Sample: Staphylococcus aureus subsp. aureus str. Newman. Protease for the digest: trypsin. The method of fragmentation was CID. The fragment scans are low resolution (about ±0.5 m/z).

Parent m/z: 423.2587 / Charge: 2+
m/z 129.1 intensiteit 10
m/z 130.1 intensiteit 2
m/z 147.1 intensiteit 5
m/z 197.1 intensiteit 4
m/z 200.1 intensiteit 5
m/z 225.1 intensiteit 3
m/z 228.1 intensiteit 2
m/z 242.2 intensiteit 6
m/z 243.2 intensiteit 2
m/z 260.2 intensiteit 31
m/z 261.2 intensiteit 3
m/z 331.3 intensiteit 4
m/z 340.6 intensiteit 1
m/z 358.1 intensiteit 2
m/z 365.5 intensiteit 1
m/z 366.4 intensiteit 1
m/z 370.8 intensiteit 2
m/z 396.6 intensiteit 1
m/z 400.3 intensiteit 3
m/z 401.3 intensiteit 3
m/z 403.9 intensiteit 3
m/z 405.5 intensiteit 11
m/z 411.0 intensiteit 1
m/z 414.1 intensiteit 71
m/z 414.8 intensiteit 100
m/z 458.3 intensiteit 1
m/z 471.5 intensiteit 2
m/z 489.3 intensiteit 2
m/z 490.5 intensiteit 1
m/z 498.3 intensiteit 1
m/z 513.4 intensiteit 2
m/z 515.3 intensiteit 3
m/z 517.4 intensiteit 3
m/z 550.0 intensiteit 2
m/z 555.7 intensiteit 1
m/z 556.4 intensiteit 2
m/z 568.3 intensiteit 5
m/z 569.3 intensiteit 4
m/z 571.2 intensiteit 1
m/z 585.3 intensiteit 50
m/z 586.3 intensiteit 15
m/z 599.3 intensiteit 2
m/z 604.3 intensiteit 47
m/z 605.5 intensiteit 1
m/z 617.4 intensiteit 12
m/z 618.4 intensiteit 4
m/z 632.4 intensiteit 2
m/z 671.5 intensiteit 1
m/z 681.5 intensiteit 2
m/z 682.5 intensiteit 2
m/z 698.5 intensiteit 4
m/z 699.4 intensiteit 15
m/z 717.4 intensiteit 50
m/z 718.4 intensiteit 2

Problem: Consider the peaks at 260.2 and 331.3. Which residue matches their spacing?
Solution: The residue mass of alanine (A) is 71.0, which matches the gap of 71.1.

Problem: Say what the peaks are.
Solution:
147.1  y1
260.2  y2
331.3  y3
517.4  y5
604.3  y6
717.4  y7
515.3  b5
699.4  b7
129.1  y1-H2O
225.1  b2-NH3
568.3  b6-H2O
681.5  b7-H2O
414.1  prec-H2O^2
605.5  y6 13C
718.4  y7 13C

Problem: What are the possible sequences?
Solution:
* KLSGEAIK, 99%

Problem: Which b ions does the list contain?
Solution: b5 and b7.

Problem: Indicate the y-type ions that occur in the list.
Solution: y1, y2, y3, y5, y6 and y7.

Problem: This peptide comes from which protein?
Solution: Glycine--tRNA ligase (glyQS, A6QHA8), residues 381 to 388.